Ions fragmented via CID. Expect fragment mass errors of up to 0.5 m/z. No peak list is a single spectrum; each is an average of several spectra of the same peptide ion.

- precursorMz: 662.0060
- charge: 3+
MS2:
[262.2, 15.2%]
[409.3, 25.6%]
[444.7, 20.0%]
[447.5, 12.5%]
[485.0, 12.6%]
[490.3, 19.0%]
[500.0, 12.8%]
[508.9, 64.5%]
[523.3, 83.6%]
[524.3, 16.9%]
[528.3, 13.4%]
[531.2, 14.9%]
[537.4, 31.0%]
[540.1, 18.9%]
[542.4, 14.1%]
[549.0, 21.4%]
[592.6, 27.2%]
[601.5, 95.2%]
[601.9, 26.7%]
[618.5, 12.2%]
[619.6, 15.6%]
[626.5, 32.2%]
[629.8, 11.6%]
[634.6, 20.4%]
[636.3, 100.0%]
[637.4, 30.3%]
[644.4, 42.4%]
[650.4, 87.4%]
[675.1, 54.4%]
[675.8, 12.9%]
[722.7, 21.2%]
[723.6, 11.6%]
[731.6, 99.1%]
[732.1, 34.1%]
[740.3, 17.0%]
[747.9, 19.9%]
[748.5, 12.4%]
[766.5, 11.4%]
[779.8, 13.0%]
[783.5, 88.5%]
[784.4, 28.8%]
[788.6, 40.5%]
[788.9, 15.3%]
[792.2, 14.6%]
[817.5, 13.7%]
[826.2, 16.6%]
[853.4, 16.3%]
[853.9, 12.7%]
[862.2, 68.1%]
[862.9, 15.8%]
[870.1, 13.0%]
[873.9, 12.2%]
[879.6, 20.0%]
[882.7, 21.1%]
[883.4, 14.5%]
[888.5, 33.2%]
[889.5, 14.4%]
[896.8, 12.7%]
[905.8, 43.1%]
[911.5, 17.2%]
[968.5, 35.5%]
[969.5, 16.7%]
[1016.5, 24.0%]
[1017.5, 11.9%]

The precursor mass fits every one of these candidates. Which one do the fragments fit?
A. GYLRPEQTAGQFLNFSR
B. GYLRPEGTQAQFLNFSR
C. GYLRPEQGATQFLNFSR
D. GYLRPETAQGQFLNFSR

Selected: D, GYLRPETAQGQFLNFSR. Count of matched b and y ions: 22 for A, 18 for B, 19 for C and 26 for D.

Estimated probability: 99%
Fragment assignments:
262.2	y2
409.3	y3
444.7	b8++
485.0	y8++
490.3	b4
508.9	b9++
523.3	y4
524.3	y4 M+1
528.3	b10-H2O++
537.4	b10++
549.0	y9++
601.5	b11++
636.3	y5
637.4	y5 M+1
675.1	b12++
731.6	b13++
747.9	y13++
783.5	y6
784.4	y6 M+1
788.6	b14++
817.5	b7
826.2	y14++
862.2	b15++
882.7	y15++
888.5	b8
889.5	b8 M+1
905.8	b16++
911.5	y7
968.5	y8
969.5	y8 M+1
1016.5	b9
1017.5	b9 M+1